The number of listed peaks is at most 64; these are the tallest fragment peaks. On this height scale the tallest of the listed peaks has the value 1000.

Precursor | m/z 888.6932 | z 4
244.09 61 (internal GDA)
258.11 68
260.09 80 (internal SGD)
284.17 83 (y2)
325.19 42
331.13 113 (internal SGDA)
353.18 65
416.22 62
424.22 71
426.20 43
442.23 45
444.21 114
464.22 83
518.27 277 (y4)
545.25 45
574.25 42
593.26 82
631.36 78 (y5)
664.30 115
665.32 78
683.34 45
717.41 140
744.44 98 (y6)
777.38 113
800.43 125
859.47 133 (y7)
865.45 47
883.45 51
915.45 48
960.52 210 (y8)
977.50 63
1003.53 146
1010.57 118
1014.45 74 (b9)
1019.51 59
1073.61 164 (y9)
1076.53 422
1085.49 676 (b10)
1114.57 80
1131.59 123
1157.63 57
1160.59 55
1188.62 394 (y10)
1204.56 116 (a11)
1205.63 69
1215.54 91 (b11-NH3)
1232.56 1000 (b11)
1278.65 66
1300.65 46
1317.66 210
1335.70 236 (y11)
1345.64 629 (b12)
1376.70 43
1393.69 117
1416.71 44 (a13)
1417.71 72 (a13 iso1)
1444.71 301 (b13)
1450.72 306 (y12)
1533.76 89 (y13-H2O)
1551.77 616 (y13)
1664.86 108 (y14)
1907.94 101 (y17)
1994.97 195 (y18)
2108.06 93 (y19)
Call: NAEEALRDDAFLVISGDALTDFDLTDLISFHK - 99%
Modifications: none | Chemical formula: C158H243N39O54 | Mass error: -0.9 ppm | Explained intensity: 67% | Cleavages seen: 19 of 31 | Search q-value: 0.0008 | Protein: D-glycero-alpha-D-manno-heptose 1-phosphate guanylyltransferase (hddC2, A0ABY3ZGF4) | Position in protein: 91-122 | Organism: Streptomyces rimosus | Precursor neutral mass: 3550.744 Da | Order not fixed by the main ion series: N1-D9, G16-A18, S29-F30, H31-K32

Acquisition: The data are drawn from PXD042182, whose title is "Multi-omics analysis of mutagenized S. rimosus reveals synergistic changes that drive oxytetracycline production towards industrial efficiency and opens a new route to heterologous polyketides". The sample material stems from Streptomyces rimosus subsp. rimosus. Recorded for this sample: material: cells. Cleaved with trypsin. Spectra from Q Exactive HF. Peaks come from MaxQuant's processed lists, in which most multiply charged fragments are given as 1+.